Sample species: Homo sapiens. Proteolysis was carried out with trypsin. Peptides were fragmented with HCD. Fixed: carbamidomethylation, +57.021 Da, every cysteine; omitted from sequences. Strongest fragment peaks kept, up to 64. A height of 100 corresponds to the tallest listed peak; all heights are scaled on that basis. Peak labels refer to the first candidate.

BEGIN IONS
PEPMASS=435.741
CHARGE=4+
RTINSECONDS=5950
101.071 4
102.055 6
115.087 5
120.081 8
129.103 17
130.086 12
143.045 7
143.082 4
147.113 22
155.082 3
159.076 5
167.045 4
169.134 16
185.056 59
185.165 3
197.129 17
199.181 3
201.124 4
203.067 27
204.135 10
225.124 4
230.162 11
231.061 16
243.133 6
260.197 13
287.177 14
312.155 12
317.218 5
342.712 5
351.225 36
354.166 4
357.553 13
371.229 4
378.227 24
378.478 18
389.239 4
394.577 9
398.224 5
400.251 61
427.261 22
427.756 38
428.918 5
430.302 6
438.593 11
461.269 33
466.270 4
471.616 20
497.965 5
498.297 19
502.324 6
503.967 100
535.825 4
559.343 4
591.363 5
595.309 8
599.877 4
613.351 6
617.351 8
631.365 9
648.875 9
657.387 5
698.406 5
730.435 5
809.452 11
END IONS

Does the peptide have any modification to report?
Nope.

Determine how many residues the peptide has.
Residues: 14.

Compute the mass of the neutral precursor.
The expression (m/z − 1.00728) × 4 evaluates to 1738.935 Da.

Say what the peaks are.
147.113 -> y1, 230.162 -> y3²⁺, 351.225 -> y5²⁺, 599.877 -> y9²⁺, 400.251 -> y9³⁺, 657.387 -> y10²⁺, 438.593 -> y10³⁺, 471.616 -> y11³⁺, 503.967 -> y12³⁺, 378.227 -> y12⁴⁺, 231.061 -> b2, 129.103 -> y1-H2O, 130.086 -> y1-NH3, 342.712 -> y5-NH3²⁺, 591.363 -> y9-NH3²⁺, 648.875 -> y10-NH3²⁺, 698.406 -> y11-NH3²⁺, 203.067 -> a2, 169.134 -> int PV-CO, 197.129 -> int PV, 225.124 -> int IE-H2O, 243.133 -> int IE, 312.155 -> int DPV, 102.055 -> immonium E, 378.478 -> y12⁴⁺ 13C

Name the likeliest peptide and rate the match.
DDPVDLRLDIERRK (0.99)